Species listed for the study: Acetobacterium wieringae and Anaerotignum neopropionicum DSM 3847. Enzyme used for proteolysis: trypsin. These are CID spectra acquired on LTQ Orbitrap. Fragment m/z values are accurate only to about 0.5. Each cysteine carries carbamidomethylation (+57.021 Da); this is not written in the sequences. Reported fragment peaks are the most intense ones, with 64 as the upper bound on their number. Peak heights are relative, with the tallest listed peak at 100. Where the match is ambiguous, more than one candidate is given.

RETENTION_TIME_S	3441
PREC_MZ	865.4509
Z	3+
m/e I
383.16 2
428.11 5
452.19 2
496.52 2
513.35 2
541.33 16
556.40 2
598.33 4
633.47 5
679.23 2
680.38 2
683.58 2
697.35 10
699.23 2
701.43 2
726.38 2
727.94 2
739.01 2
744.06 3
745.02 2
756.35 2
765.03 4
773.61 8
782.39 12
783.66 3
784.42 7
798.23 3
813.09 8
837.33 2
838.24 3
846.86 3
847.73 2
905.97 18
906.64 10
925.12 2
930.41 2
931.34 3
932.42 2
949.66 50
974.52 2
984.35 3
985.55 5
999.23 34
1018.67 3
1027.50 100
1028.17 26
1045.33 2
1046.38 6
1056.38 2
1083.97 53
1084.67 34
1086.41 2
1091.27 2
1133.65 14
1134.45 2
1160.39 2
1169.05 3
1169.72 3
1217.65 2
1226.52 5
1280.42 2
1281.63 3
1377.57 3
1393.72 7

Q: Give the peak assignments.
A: [(974.52, "y8+"), (556.40, "y9++"), (813.09, "y14++"), (905.97, "y16++"), (949.66, "y17++"), (999.23, "y18++"), (1027.50, "y19++"), (1083.97, "y20++"), (1133.65, "y21++"), (1169.05, "y22++"), (1226.52, "y23++"), (428.11, "b5+"), (541.33, "b6+"), (598.33, "b7+"), (697.35, "b8+"), (784.42, "b9+"), (1217.65, "y23-H2O++"), (1281.63, "b14-H2O+")]

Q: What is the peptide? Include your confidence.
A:
1. AADAVLGVSADSIEALHDLVEEIEK [0.99]